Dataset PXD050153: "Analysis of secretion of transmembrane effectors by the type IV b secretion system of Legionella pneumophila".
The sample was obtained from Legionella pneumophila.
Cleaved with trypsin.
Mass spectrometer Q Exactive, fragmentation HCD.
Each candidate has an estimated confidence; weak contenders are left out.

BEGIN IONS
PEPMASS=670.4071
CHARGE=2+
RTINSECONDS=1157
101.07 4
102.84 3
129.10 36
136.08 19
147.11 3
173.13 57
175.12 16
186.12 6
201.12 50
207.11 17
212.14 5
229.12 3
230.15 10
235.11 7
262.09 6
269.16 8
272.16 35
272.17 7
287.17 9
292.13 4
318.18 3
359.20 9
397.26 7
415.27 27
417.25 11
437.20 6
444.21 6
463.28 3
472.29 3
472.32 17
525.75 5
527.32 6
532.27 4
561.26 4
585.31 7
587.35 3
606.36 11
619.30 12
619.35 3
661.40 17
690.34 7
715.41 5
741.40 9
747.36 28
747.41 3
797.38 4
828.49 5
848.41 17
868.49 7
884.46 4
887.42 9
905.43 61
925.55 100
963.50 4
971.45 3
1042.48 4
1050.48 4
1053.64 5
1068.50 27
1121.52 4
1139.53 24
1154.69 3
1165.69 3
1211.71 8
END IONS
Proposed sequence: KGTKPLQDLIAR
Reliability: near certain, 99%
Chemical formula: C59H106N18O17 | Cleavages seen: 9 of 11 | Neutral mass: 1338.800 Da | Peptide ends: one end was not made by the enzyme | Order not fixed by the main ion series: L9-A11
Peak identities: 101.07 imm. Q, 175.12 y1, 186.12 b2, 269.16 b3-18, 287.17 b3, 397.26 b4-18, 415.27 b4, 463.28 y8(2+), 472.32 y4, 527.32 y9(2+), 587.35 y5, 606.36 y11(2+), 661.40 parent-18(2+), 715.41 y6, 828.49 y7, 868.49 b8, 925.55 y8, 1053.64 y9, 1154.69 y10, 1165.69 b11, 1211.71 y11